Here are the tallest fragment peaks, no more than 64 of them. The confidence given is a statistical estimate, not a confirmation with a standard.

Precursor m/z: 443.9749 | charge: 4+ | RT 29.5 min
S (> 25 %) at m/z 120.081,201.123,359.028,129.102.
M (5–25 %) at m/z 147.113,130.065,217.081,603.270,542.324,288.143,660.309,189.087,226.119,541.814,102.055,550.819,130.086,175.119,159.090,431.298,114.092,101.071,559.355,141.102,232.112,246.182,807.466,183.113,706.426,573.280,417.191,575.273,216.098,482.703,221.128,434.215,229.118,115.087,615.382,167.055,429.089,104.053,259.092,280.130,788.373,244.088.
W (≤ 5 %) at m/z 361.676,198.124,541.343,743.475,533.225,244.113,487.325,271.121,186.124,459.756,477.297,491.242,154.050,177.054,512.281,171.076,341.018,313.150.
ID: MREWFSETFQK[+57.0215]VK (90%)
Formula: C81H121N21O22S; Bonds covered: 9 of 12; Protein: Apolipoprotein C-I (APOC1, P02654); Protein positions: 64-76; Protein's organism: Homo sapiens; Precursor neutral mass: 1771.870 Da; Order not shown by the fragments: M1-E3, S6-E7
Peak assignments: 147.11 [y1], 246.18 [y2], 431.30 [y3], 559.36 [y4], 706.43 [y5], 807.47 [y6], 512.28 [y8^2+], 417.19 [b3], 603.27 [b4], 129.10 [y1-H2O], 130.09 [y1-NH3], 541.34 [y4-H2O], 542.32 [y4-NH3], 459.76 [y7-H2O^2+], 271.12 [b2-NH3], 575.27 [a4], 101.07 [immonium Q], 102.06 [immonium E], 104.05 [immonium M], 120.08 [immonium F], 159.09 [immonium W]

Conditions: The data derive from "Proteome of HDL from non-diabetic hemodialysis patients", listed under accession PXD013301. This sample is of Homo sapiens origin. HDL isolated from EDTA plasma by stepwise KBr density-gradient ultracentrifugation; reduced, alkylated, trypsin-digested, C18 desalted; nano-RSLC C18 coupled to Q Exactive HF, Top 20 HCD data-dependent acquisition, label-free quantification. Experimental condition: material: HDL from plasma; clinical group: hemodialysis, non-diabetic. The proteins were cleaved with trypsin.